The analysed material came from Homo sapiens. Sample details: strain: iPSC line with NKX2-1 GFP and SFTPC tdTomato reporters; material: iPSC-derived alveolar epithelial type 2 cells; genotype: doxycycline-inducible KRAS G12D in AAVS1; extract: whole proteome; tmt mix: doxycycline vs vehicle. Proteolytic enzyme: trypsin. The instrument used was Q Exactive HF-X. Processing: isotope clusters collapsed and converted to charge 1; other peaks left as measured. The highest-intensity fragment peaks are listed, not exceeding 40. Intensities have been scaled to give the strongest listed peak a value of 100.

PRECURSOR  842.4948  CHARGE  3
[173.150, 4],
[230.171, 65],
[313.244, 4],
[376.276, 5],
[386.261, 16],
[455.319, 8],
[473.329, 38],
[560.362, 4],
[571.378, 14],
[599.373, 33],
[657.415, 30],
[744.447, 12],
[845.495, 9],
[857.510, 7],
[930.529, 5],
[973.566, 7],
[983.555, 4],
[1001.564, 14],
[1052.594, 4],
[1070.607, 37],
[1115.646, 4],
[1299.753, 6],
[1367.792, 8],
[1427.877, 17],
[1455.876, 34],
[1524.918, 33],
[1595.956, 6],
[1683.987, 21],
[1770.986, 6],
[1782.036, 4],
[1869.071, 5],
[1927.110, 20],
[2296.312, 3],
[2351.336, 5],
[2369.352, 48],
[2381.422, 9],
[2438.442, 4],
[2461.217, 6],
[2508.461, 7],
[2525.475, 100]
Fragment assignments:
- 230.171: whole tag
- 376.276: y1
- 455.319: y2-H2O
- 473.329: y2
- 560.362: y3
- 571.378: a4
- 599.373: b4
- 657.415: y4
- 744.447: y5
- 845.495: y6
- 857.510: internal-PK(tmt)PFSA
- 930.529: b7
- 973.566: a8
- 983.555: b15^2+
- 1001.564: b8
- 1052.594: y8-H2O
- 1070.607: y8
- 1427.877: y9
- 1455.876: b10
- 1524.918: y10
- 1595.956: y11
- 1782.036: b13
- 1869.071: b14
- 1927.110: y14
- 2381.422: y16
- 2438.442: y17
- 2525.475: prec
Match: SGPK(tmt)PFSAPK(tmt)PQTSPSPK(tmt) (0.99)
Chemical formula: C107[13C]12H192N25[15N]3O31 | Explained intensity: 79% | Bond coverage: 13 of 17 | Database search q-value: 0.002 | Precursor neutral mass: 2524.463 Da | Order not shown by the fragments: P3-K4, P5-S7, P11-Q12